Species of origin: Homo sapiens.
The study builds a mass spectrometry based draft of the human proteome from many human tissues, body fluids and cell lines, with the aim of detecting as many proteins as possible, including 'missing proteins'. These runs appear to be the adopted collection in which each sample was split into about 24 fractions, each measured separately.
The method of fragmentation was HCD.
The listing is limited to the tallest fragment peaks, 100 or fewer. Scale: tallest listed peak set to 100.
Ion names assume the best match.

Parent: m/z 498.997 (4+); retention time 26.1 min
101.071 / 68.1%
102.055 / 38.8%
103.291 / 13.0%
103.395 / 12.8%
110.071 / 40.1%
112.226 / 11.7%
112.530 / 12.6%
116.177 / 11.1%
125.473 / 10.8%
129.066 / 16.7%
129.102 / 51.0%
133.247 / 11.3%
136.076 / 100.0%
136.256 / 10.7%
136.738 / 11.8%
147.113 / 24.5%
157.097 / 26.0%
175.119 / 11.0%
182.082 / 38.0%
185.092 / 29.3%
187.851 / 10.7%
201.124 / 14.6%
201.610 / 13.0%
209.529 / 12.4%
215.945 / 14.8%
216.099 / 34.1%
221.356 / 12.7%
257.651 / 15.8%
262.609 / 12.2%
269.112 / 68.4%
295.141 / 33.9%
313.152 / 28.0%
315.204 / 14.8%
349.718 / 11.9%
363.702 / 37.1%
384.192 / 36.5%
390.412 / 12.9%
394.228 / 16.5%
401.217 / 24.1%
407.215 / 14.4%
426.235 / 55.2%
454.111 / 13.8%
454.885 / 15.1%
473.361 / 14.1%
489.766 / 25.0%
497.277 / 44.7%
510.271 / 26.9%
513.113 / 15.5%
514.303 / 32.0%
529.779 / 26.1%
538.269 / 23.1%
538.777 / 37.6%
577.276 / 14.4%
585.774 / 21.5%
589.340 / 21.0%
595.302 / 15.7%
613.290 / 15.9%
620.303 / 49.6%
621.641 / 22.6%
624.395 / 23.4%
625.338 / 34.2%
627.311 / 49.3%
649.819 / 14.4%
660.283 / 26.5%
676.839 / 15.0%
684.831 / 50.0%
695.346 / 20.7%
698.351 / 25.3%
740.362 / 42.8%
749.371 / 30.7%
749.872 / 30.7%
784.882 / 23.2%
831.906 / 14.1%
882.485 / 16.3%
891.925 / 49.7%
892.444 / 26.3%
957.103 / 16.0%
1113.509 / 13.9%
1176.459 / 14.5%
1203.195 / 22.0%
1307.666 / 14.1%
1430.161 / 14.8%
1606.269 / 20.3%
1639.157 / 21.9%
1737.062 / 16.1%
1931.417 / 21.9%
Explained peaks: Imm-Y (136.076), y2 (269.112), Imm-Q (101.071), b4 (426.235), b12²⁺ (684.831), y15²⁺ (891.925), b11²⁺ (620.303), y16³⁺ (627.311), b5 (497.277), Imm-H (110.071), Imm-E (102.055), y1 (182.082), y9²⁺ (538.777), internal PSQA (384.192), b6 (625.338), internal PSQ-H2O (295.141), internal PSQ (313.152), y8²⁺ (510.271), y9-H2O²⁺ (529.779)
Suggested sequence: IPSQAQEYGHKEN(deam)KISY
Probability correct: 0.99
Formula: C88H133N23O30
Theoretical neutral mass: 1991.9589 Da
Share of listed intensity explained: 41%
Bond coverage: 11 of 16
Protein: Semenogelin-2 (SEMG2, Q02383)
Location: 392-408
Species: Homo sapiens
Precursor neutral mass: 1991.959 Da
Residues whose order the peaks leave open: S3-Q4, E7-Y8, H10-K11, N13-I15